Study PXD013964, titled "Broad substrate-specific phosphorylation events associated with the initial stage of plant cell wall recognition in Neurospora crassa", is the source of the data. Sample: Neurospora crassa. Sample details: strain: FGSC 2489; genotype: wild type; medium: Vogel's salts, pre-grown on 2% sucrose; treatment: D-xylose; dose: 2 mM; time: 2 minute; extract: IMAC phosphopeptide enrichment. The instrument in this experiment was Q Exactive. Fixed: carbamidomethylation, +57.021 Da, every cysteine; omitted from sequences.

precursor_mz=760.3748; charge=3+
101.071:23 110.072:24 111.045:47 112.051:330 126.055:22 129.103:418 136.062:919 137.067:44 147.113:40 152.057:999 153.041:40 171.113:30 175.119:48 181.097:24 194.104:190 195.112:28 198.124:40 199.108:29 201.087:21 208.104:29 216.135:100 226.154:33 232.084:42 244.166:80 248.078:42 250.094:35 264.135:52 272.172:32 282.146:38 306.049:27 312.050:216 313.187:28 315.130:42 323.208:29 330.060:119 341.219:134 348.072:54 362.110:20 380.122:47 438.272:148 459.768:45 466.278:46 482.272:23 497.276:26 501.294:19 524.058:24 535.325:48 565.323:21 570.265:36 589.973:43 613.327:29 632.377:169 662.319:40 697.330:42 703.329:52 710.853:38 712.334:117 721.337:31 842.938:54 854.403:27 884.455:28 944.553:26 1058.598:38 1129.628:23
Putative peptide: SKPTT(+79.97)PSNEQAGGPSKPPPPPK
Probability: 90%
Could also be: SKPT(+79.97)TPSNEQAGGPSKPPPPPK, probability 5%
The fragments leave the site open.
Modifications: phosphorylation on T5; Precursor mass error: +1.4 ppm; Share of listed intensity explained: 28%; Bonds covered: 13 of 21; Neutral mass: 2278.103 Da; Stretches of unproven order: S1-K2, T4-T5, P6-Q10, P14-K16
Labelled peaks, assuming the first:
101.071 23 Imm-Q
110.072 24 ?
111.045 47 ?
112.051 330 ?
126.055 22 ?
129.103 418 y1-18
136.062 919 ?
137.067 44 ?
147.113 40 y1
152.057 999 ?
153.041 40 ?
171.113 30 y3^2
175.119 48 ?
181.097 24 ?
194.104 190 ?
195.112 28 ?
198.124 40 b2-18
199.108 29 b2-17
201.087 21 ?
208.104 29 ?
216.135 100 b2
226.154 33 y2-18
232.084 42 ?
244.166 80 y2
248.078 42 ?
250.094 35 ?
264.135 52 ?
272.172 32 ?
282.146 38 ?
306.049 27 ?
312.050 216 ?
313.187 28 b3
315.130 42 ?
323.208 29 y3-18
330.060 119 ?
341.219 134 y3
348.072 54 ?
362.110 20 ?
380.122 47 ?
438.272 148 y4
459.768 45 ?
466.278 46 ?
482.272 23 ?
497.276 26 b5-98
501.294 19 y10^2
524.058 24 ?
535.325 48 y5
565.323 21 y12^2
570.265 36 ?
589.973 43 ?
613.327 29 ?
632.377 169 y6
662.319 40 ?
697.330 42 ?
703.329 52 ?
710.853 38 ?
712.334 117 ?
721.337 31 ?
842.938 54 y17^2
854.403 27 ?
884.455 28 y18-98^2
944.553 26 y9
1058.598 38 y11
1129.628 23 y12